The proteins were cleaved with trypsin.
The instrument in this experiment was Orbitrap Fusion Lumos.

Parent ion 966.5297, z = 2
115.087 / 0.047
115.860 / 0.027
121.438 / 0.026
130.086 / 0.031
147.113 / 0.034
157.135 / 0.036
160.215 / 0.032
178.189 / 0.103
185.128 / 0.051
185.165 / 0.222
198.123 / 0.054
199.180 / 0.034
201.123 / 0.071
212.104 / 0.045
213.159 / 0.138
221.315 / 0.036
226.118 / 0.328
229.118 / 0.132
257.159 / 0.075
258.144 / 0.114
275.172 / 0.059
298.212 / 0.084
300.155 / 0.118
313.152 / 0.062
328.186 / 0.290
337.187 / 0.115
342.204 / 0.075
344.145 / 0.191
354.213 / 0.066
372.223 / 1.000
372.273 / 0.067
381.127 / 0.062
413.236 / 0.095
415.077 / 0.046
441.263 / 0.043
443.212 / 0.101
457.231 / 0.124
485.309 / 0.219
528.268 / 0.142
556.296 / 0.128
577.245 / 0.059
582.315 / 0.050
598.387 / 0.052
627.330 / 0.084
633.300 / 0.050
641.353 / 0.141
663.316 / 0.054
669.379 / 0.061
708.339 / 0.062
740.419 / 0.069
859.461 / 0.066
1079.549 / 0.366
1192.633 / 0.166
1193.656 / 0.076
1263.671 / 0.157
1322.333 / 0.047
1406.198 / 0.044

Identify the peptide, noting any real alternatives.
- LVDLDLALGYC[Carbamidomethyl]TLLPQK, confident, 99%

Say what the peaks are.
| m/z | ion |
|---|---|
| 147.113 | y1 |
| 275.172 | y2 |
| 372.223 | y3 |
| 485.309 | y4 |
| 598.387 | y5 |
| 859.461 | y7 |
| 1079.549 | y9 |
| 1192.633 | y10 |
| 1263.671 | y11 |
| 213.159 | b2 |
| 328.186 | b3 |
| 441.263 | b4 |
| 556.296 | b5 |
| 669.379 | b6 |
| 740.419 | b7 |
| 130.086 | y1-17 |
| 257.159 | y2-18 |
| 258.144 | y2-17 |
| 354.213 | y3-18 |
| 185.165 | a2 |
| 185.128 | LA internal |
| 198.123 | PQ-28 internal |
| 201.123 | DL-28 internal |
| 226.118 | PQ internal |
| 229.118 | DL internal |
| 298.212 | LAL internal |
| 300.155 | DLA internal |
| 344.145 | DLD internal |
| 413.236 | LDLA internal |
| 443.212 | VDLD internal |
| 457.231 | DLDL internal |